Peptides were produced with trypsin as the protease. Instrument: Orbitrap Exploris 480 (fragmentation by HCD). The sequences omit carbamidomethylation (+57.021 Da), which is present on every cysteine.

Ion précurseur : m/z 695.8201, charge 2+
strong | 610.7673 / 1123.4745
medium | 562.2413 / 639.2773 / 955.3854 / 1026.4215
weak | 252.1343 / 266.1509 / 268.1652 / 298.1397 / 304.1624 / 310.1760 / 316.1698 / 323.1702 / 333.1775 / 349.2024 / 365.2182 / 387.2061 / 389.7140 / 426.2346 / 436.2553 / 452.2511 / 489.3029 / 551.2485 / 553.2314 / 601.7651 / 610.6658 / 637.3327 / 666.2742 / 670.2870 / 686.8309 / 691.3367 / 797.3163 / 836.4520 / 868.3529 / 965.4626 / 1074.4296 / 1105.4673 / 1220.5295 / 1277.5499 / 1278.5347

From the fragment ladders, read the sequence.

The 2+ precursor at m/z 695.8201 corresponds to a neutral mass of 1389.626 Da.

y-ion ladder, read starting at the C-terminus, from H2O plus a proton (19.018):
y 333.1775: +314.1597 = a gap that may be K + W (this step gives no order)
y 551.2485: +218.0710 = a gap that may be A + M(+15.99), or M + S (this step gives no order)
y 666.2742: +115.0257 = D
y 797.3163: +131.0421 = M
y 868.3529: +71.0366 = A
y 955.3854: +87.0325 = S
y 1026.4215: +71.0361 = A
y 1123.4745: +97.0530 = P
y 1220.5295: +97.0550 = P
y 1277.5499: +57.0204 = G
The whole peptide (MH+) lies 113.08 above the last y ion, matching L/I

In the b series, reading runs from the N-terminus and begins at a proton (1.007):
b 268.1652: +267.1579 = a gap (residues unknown)
b 365.2182: +97.0530 = P
b 436.2553: +71.0371 = A

Together the steps give LGPPASAMD<gap 218.0710><gap 314.1597>, with each open stretch written as its mass. Any L could be I.

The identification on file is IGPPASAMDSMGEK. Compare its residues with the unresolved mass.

218.0710 = SM (calculated 218.073)
314.1597 = GEK (calculated 314.159)
Peptide mass: 1389.627 Da (calculated).

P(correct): 99%
Peak assignments: 610.7673: y12²⁺; 1123.4745: y11; 562.2413: y11²⁺; 955.3854: y9; 639.2773: y13²⁺; 1026.4215: y10; 868.3529: y8; 551.2485: y5; 1277.5499: y13; 797.3163: y7; 601.7651: y12-H2O²⁺; 323.1702: GPPA internal; 1220.5295: y12; 333.1775: y3; 666.2742: y6; 268.1652: b3; 266.1509: PPA internal; 252.1343: GPP internal; 553.2314: y11-H2O²⁺; 436.2553: b5; 1105.4673: y11-H2O; 365.2182: b4